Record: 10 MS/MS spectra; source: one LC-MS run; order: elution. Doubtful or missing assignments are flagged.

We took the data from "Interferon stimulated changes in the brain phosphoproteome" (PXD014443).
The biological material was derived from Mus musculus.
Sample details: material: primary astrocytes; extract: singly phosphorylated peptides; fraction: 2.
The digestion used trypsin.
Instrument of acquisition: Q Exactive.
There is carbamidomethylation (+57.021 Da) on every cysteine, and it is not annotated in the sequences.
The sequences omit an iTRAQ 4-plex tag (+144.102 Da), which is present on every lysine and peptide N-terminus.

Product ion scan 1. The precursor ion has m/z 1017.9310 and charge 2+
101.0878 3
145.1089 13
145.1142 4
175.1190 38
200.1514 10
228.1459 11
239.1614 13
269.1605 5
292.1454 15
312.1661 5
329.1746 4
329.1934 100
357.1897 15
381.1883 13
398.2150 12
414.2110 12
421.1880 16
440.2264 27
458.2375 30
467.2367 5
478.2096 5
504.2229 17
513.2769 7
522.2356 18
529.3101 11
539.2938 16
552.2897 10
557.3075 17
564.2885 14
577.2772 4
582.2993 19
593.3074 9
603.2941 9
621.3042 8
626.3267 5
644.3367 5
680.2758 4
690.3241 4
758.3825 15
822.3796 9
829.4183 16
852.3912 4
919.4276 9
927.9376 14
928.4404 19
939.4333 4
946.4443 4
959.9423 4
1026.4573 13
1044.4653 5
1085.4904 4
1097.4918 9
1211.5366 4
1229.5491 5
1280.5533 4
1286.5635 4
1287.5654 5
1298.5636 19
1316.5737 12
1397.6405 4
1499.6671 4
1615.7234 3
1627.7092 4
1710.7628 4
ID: M[Oxidation]ETVSNASSSSNPSS[Phospho]PGR
Chance of being right: 98%
Modified residues: oxidation on M1 and phosphorylation on S15; Theoretical neutral mass: 2033.8483 Da; From protein: Sister chromatid cohesion protein PDS5 homolog B (Pds5b, Q4VA53)
Peak annotations: y1 175.12 | y3 329.19 | y6 680.28 | b1 292.15 | b2 421.19 | b3 522.24 | b4 621.30 | b6 822.38 | y3-NH3 312.17 | y4-H3PO4 398.22 | y6-H3PO4 582.30 | y11-H3PO4 1044.47 | y13-H3PO4 1229.55 | y14-H3PO4 1316.57 | b2-CH4SO 357.19 | b3-CH4SO 458.24 | b3-H2O 504.22 | b4-CH4SO 557.31 | b4-H2O 603.29 | b5-CH4SO 644.34 | b5-H2O 690.32 | b6-CH4SO 758.38 | b7-CH4SO 829.42 | a4 593.31 | cleaved tag 145.11

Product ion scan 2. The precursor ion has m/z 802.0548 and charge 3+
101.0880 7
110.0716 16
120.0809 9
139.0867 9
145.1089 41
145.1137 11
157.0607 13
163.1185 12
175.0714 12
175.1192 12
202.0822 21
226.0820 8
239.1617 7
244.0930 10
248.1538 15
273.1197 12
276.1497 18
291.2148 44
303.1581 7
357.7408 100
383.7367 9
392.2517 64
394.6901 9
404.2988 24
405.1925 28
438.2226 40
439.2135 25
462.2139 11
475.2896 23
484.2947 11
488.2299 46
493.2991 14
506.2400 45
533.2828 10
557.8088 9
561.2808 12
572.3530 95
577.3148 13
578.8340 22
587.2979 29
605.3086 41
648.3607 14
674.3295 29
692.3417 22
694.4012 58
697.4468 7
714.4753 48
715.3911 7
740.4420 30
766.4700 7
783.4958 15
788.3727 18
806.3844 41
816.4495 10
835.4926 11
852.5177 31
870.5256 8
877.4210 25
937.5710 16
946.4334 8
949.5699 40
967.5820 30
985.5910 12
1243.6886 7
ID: METVSNASSSSNPSS[Phospho]PGRIK
Chance of being right: 95%
Modified residues: phosphorylation on S15; Theoretical neutral mass: 2403.1345 Da; From protein: Sister chromatid cohesion protein PDS5 homolog B (Pds5b, Q4VA53)
Peak annotations: y1 291.21 | y2 404.30 | y5 714.48 | y5 2+ 357.74 | y8 2+ 533.28 | b1 276.15 | b2 405.19 | b3 506.24 | b4 605.31 | b5 692.34 | b6 806.38 | b7 877.42 | y5-NH3 697.45 | y6-H3PO4 783.50 | y6-H3PO4 2+ 392.25 | y7-H3PO4 870.53 | y8-H3PO4 967.58 | y8-H3PO4 2+ 484.29 | b3-H2O 488.23 | b4-H2O 587.30 | b5-H2O 674.33 | b6-H2O 788.37 | b8-H2O 946.43 | a1 248.15 | a4 577.31 | int. SS-H2O 157.06 | int. SS 175.07 | int. SN 202.08 | int. SNA 273.12 | cleaved tag 145.11

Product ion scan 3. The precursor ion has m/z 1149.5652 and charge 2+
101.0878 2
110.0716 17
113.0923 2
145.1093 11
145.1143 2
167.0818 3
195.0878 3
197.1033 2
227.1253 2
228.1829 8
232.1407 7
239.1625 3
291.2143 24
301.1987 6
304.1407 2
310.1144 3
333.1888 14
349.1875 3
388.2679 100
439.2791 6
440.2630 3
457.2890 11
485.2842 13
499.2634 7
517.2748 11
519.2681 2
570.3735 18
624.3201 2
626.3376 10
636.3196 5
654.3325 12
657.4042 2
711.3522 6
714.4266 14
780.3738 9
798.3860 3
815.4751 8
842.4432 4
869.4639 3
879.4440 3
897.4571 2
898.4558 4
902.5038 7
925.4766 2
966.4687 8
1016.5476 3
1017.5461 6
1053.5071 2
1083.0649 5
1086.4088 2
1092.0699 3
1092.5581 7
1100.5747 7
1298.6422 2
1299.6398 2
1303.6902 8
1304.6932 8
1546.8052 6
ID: STPSHGSVSSLNSTGSLS[Phospho]PK
Chance of being right: 99%
Modified residues: phosphorylation on S18; Theoretical neutral mass: 2297.1144 Da; From protein: Epidermal growth factor receptor substrate 15-like 1 (Eps15l1, Q60902)
Peak annotations: y1 291.21 | y2 388.27 | b1 232.14 | b2 333.19 | b4 517.27 | b5 654.33 | b6 711.35 | b7 798.39 | b8 897.46 | b12 1298.64 | y3-H3PO4 457.29 | y4-H3PO4 570.37 | y5-H3PO4 657.40 | y6-H3PO4 714.43 | y7-H3PO4 815.48 | y8-H3PO4 902.50 | y9-H3PO4 1016.55 | y12-H3PO4 1303.69 | y15-H3PO4 1546.81 | y16-H3PO4 2+ 842.44 | b4-H2O 499.26 | b5-H2O 636.32 | b7-H2O 780.37 | b8-H2O 879.44 | b9-H2O 966.47 | b10-H2O 1053.51 | a5 626.34 | a8 869.46 | precursor-H3PO4 2+ 1100.57 | int. HG 195.09 | immonium H 110.07 | cleaved tag 145.11 | b12 iso1 1299.64 | y12-H3PO4 iso1 1304.69

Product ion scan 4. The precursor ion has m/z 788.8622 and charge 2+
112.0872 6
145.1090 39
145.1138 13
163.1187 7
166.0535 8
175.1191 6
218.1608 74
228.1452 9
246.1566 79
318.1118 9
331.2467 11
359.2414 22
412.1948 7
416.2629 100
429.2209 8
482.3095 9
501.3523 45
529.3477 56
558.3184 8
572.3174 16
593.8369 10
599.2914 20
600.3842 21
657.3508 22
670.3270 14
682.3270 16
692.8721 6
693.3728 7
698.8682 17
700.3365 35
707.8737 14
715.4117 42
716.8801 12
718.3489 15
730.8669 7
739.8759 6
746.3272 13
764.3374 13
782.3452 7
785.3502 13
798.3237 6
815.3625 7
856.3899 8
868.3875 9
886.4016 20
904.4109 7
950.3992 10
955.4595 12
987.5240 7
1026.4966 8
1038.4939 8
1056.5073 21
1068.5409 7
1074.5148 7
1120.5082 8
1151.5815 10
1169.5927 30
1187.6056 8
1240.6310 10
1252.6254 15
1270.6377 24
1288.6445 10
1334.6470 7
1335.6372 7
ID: TLGLADSGQRST[Phospho]M[Oxidation]
Chance of being right: 60%
Competing matches: TLGLADSGQRS[Phospho]TM[Oxidation] (confidence 40%)
The site of the modification is ambiguous.
From protein: Plasma membrane ascorbate-dependent reductase CYBRD1 (Cybrd1, Q925G2)
Peak annotations for the first candidate: y1 166.05 | b1 246.16 | b2 359.24 | b3 416.26 | b4 529.35 | b5 600.38 | b6 715.41 | b9 987.52 | b10 2+ 572.32 | y7-H3PO4 764.34 | y9-H3PO4 950.40 | y11-H3PO4 1120.51 | b12-H3PO4 2+ 657.35 | a1 218.16 | a2 331.25 | a4 501.35 | precursor-H3PO4 2+ 739.88 | int. SGQR 429.22 | immonium R-NH3 112.09 | cleaved tag 145.11

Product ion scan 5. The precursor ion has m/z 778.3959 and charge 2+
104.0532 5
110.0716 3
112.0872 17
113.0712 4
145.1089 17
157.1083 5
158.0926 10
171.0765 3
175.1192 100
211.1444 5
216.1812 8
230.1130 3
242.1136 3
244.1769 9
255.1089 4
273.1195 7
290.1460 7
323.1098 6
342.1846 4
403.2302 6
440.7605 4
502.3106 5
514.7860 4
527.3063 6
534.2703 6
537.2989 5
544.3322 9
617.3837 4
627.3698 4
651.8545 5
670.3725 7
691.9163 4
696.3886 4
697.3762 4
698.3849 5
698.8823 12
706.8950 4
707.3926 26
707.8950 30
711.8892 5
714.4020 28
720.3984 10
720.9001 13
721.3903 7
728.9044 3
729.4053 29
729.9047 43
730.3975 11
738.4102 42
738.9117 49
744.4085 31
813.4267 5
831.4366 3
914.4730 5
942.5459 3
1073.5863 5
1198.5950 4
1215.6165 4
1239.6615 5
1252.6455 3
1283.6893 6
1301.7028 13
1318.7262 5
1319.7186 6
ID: VSGRTS[Phospho]PLMLDR
Chance of being right: 70%
Competing matches: VSGRT[Phospho]SPLMLDR (confidence 30%)
The site of the modification is ambiguous.
From protein: Serine/arginine repetitive matrix protein 2 (Srrm2, Q8BTI8)
Peak annotations for the first candidate: y1 175.12 | y2 290.15 | y3 403.23 | y4 534.27 | y6 744.41 | b1 244.18 | b4 544.33 | y1-H2O 157.11 | y1-NH3 158.09 | y2-NH3 273.12 | y7-H3PO4 813.43 | y8-H3PO4 914.47 | b4-NH3 527.31 | b5-H2O 627.37 | b6-H3PO4 714.40 | b11-H3PO4 1283.69 | a1 216.18 | precursor-H3PO4 2+ 729.41 | int. PLM 342.18 | immonium M 104.05 | immonium R-NH3 112.09 | cleaved tag 145.11 | precursor-H3PO4 2+ iso1 729.90

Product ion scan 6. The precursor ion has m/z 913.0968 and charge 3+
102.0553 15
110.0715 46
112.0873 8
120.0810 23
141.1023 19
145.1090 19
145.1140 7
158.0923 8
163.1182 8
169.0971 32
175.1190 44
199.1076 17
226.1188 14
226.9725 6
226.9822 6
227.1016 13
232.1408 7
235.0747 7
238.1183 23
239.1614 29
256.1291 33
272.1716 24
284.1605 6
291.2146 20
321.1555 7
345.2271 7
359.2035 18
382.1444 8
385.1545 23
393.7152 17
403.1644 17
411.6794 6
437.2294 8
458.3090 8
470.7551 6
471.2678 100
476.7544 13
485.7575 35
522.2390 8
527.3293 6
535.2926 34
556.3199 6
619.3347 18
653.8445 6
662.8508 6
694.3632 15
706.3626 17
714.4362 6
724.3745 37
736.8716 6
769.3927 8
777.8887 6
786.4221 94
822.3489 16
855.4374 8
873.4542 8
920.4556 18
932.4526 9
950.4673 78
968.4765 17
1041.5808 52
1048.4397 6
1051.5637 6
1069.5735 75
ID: SRSPVDSPVPASM[Oxidation]FAPEPSS[Phospho]PGAAR
Chance of being right: 85%
Competing matches: SRSPVDSPVPASM[Oxidation]FAPEPS[Phospho]SPGAAR (confidence 5%)
The site of the modification is ambiguous.
Modified residues: oxidation on M13 and phosphorylation on S20; Theoretical neutral mass: 2736.2700 Da; From protein: GTP-binding protein 1 (Gtpbp1, O08582)
Peak annotations for the first candidate: y1 175.12 | y5 471.27 | y8 822.35 | y8 2+ 411.68 | y10 1048.44 | b1 232.14 | b6 786.42 | b6 2+ 393.72 | b7 873.45 | b7 2+ 437.23 | b8 2+ 485.76 | b9 1069.57 | b9 2+ 535.29 | b11 2+ 619.33 | b12 2+ 662.85 | y1-NH3 158.09 | y8-H3PO4 724.37 | y8-NH3 2+ 403.16 | y10-H3PO4 950.47 | b6-NH3 769.39 | b7-H2O 855.44 | b8-H2O 2+ 476.75 | b9-H2O 1051.56 | b12-H2O 2+ 653.84 | a9 1041.58 | int. PA-CO 141.10 | int. PA 169.10 | int. PE-CO 199.11 | int. PGA 226.12 | int. PE 227.10 | int. SM[Oxidation] 235.07 | int. PAS-H2O 238.12 | int. PAS 256.13 | int. SPV 284.16 | int. SM[Oxidation]F 382.14 | immonium E 102.06 | immonium R-NH3 112.09 | immonium F 120.08 | cleaved tag 145.11

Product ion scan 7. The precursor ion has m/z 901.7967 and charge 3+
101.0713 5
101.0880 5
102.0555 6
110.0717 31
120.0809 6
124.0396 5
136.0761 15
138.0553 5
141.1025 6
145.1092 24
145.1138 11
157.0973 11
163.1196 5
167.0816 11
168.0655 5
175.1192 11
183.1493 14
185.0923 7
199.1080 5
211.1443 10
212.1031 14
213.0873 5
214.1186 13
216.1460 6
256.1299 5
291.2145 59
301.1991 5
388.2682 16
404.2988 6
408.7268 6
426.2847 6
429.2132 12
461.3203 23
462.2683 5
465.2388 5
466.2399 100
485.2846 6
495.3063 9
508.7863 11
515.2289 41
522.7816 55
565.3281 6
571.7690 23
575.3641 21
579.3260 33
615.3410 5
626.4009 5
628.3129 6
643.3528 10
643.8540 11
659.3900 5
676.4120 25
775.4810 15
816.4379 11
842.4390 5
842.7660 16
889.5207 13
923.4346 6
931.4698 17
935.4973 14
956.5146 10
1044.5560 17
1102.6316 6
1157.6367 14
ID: T[Phospho]KSNDDLLAGM[Oxidation]AGGVNVTNGIK
Chance of being right: 55%
Competing matches: TKS[Phospho]NDDLLAGM[Oxidation]AGGVNVTNGIK (confidence 45%)
The site of the modification is ambiguous.
From protein: Cytospin-A (Specc1l, Q2KN98)
Peak annotations for the first candidate: y1 291.21 | y2 404.30 | y3 461.32 | y4 575.36 | y5 676.41 | y6 775.48 | y7 889.52 | y10 1102.63 | b6 2+ 515.23 | b7 2+ 571.77 | b8 2+ 628.31 | y5-NH3 659.39 | b5-H3PO4 816.44 | b5-H3PO4 2+ 408.73 | b6-H3PO4 931.47 | b6-H3PO4 2+ 466.24 | b7-H3PO4 1044.56 | b7-H3PO4 2+ 522.78 | b8-H3PO4 1157.64 | b8-H3PO4 2+ 579.33 | b10-H3PO4 2+ 643.35 | int. GV 157.10 | int. VN 214.12 | cleaved tag 145.11 | b10-H3PO4 2+ iso1 643.85

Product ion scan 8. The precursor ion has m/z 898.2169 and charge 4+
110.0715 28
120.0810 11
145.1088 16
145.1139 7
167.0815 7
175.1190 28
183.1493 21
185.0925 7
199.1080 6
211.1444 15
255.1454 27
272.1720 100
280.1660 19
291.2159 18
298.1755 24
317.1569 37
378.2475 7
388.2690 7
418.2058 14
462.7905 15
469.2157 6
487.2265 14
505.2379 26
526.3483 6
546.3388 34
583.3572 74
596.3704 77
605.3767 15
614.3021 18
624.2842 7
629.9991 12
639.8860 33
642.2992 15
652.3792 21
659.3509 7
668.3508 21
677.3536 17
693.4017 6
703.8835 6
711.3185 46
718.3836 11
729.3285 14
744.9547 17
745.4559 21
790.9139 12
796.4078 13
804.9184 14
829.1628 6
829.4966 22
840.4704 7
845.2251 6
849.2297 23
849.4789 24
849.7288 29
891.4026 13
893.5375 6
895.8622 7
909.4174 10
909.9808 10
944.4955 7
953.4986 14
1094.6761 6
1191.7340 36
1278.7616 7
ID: GDTSHSPTPGKVSS[Phospho]PLSPLSPGIKS[Phospho]PTIPR
Chance of being right: 80%
Competing matches: GDTSHSPT[Phospho]PGKVSSPLSPLSPGIKS[Phospho]PTIPR (confidence 10%); GDTSHSPTPGKVS[Phospho]SPLSPLSPGIKS[Phospho]PTIPR (confidence 5%)
The site of the modification is ambiguous.
From protein: CTTNBP2 N-terminal-like protein (Cttnbp2nl, Q99LJ0)
Peak annotations for the first candidate: y1 175.12 | y2 272.17 | y5 583.36 | b2 317.16 | b3 418.21 | b4 505.24 | b5 642.30 | b6 729.33 | b11 2+ 677.35 | y2-NH3 255.15 | y6-H3PO4 652.38 | y7-H3PO4 2+ 462.79 | y9-H3PO4 1094.68 | y10-H3PO4 1191.73 | y10-H3PO4 2+ 596.37 | y11-H3PO4 1278.76 | y11-H3PO4 2+ 639.89 | y13-H3PO4 2+ 744.95 | y16-H3PO4 2+ 893.54 | b4-H2O 487.23 | b5-H2O 624.28 | b6-H2O 711.32 | b8-H2O 909.42 | b11-H2O 2+ 668.35 | b14-H3PO4 2+ 804.92 | b16-H3PO4 2+ 909.98 | b17-H3PO4 2+ 953.50 | a5 614.30 | int. SP-H2O 167.08 | int. PL-CO 183.15 | int. SP 185.09 | int. PT 199.11 | int. PL 211.14 | int. PLS-H2O 280.17 | int. PLS 298.18 | int. PGKV 526.35 | immonium H 110.07 | cleaved tag 145.11 | y13-H3PO4 2+ iso1 745.46

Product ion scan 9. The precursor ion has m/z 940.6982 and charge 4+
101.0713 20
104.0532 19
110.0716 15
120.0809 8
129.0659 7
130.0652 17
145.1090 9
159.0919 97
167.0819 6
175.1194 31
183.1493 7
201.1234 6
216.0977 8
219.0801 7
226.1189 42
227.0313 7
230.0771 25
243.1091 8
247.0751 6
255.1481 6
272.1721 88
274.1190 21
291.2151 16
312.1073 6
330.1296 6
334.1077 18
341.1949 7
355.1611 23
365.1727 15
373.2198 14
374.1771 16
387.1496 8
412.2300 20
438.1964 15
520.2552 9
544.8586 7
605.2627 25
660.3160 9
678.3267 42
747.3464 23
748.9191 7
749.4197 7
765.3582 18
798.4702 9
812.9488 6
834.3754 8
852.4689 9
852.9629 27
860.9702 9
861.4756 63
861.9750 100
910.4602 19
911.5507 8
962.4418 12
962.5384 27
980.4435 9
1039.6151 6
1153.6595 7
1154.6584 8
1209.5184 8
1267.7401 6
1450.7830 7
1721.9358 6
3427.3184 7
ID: VEM[Oxidation]GTSSQNDVDMSWIPQETLNQINKAS[Phospho]PR
Chance of being right: 99%
Modified residues: oxidation on M3 and phosphorylation on S28; Theoretical neutral mass: 3758.7525 Da; From protein: Translocon-associated protein subunit alpha (Ssr1, Q9CY50)
Peak annotations: y1 175.12 | y2 272.17 | y14 2+ 910.46 | b2 373.22 | b3 520.26 | b5 678.33 | b6 765.36 | b8 980.44 | b10 1209.52 | y2-NH3 255.15 | y3-H3PO4 341.19 | y4-H3PO4 412.23 | y6-H3PO4 798.47 | y7-H3PO4 911.55 | y8-H3PO4 1039.62 | y9-H3PO4 1153.66 | y12-H3PO4 2+ 748.92 | y13-H3PO4 2+ 812.95 | y14-H3PO4 1721.94 | y14-H3PO4 2+ 861.48 | b5-H2O 660.32 | b6-H2O 747.35 | b7-H2O 834.38 | b8-H2O 962.44 | int. SQ 216.10 | int. MS 219.08 | int. PQ 226.12 | int. ND 230.08 | int. QN 243.11 | int. DM 247.08 | int. SW 274.12 | int. DVD 330.13 | int. EM[Oxidation]G 334.11 | int. PQE 355.16 | immonium Q 101.07 | immonium M 104.05 | immonium W 159.09 | cleaved tag 145.11 | y12-H3PO4 2+ iso1 749.42 | y14-H3PO4 2+ iso1 861.98 | y9-H3PO4 iso1 1154.66

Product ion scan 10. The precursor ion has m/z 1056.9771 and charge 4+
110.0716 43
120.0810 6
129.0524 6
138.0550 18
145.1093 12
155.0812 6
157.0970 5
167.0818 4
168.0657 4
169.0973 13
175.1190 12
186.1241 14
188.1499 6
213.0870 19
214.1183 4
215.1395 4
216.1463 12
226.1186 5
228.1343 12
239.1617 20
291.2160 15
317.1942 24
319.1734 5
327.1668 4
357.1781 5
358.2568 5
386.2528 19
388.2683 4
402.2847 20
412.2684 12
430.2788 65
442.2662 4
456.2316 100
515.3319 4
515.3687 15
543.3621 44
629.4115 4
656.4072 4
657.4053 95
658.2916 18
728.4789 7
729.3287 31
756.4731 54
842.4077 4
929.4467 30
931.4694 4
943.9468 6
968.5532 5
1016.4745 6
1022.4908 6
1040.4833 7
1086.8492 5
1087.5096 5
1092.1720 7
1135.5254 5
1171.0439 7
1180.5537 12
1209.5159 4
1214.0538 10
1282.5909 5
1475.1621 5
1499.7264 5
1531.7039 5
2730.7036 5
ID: ATLLNVPDLS[Phospho]DSIHSANAS[Phospho]ERDDISEIQSLASDHSGR
Chance of being right: 25%
Competing matches: ATLLNVPDLSDS[Phospho]IHSANAS[Phospho]ERDDISEIQSLASDHSGR (confidence 20%); ATLLNVPDLS[Phospho]DSIHS[Phospho]ANASERDDISEIQSLASDHSGR (confidence 15%); ATLLNVPDLSDS[Phospho]IHS[Phospho]ANASERDDISEIQSLASDHSGR (confidence 10%); anything else (confidence 30%)
The site of the modification is ambiguous.
Peak annotations for the first candidate: y1 175.12 | y3 319.17 | y4 456.23 | y6 658.29 | y7 729.33 | y8 842.41 | y9 929.45 | b1 216.15 | b2 317.19 | b3 430.28 | b4 543.36 | b5 657.41 | b6 756.47 | b8 968.55 | b18 2+ 1022.49 | y10-NH3 1040.48 | y12-NH3 1282.59 | y23-H3PO4 2+ 1214.05 | b3-H2O 412.27 | a1 188.15 | a3 402.28 | a4 515.37 | a5 629.41 | a6 728.48 | int. NV-CO 186.12 | int. PD 213.09 | int. NV 214.12 | int. TL 215.14 | int. LN 228.13 | int. TLLN 442.27 | immonium H 110.07 | cleaved tag 145.11